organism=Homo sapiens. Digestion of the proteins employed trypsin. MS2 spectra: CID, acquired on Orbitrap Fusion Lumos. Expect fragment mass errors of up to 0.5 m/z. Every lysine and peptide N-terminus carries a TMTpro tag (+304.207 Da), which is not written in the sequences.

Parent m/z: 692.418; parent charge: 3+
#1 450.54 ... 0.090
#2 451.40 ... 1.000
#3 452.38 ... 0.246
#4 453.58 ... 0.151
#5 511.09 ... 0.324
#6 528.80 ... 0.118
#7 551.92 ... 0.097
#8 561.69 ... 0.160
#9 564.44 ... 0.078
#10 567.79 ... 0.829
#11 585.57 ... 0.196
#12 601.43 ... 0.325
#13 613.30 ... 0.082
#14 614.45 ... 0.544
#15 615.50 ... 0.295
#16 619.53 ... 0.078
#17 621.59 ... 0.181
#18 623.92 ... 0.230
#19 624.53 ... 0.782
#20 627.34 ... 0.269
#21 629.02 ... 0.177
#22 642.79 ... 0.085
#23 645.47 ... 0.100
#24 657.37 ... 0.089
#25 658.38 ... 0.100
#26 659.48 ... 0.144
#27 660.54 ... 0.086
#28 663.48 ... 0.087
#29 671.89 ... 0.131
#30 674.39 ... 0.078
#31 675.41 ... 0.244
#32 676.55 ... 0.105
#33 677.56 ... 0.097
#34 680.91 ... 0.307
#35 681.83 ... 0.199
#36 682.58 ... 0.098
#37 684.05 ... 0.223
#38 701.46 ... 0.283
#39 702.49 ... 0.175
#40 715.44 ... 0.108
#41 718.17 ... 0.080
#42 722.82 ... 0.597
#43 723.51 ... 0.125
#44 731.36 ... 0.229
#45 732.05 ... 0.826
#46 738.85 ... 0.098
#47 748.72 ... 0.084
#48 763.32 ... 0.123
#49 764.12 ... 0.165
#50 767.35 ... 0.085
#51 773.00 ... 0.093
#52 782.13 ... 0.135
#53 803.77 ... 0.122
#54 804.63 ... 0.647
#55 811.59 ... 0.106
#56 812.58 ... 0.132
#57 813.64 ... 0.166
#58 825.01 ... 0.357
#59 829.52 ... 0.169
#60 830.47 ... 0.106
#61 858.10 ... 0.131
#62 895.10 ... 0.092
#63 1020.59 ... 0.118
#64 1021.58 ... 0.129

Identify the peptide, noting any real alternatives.
LNLFLDLLQSYK
Match confidence: high, 99%

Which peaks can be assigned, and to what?
451.40	y(1)
614.45	y(2)
701.46	y(3)
645.47	b(3)
1020.59	b(6)
511.09	b(6) 2+
567.79	b(7) 2+
623.92	b(8) 2+
722.82	b(10)-H2O 2+
829.52	y(4) or y(11) 2+
452.38	y(1) M+1

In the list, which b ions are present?
b3, b6, b7 and b8.

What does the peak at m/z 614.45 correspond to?
m/z 614.45 represents y(2), namely the last 2 residues (YK), charge 1+.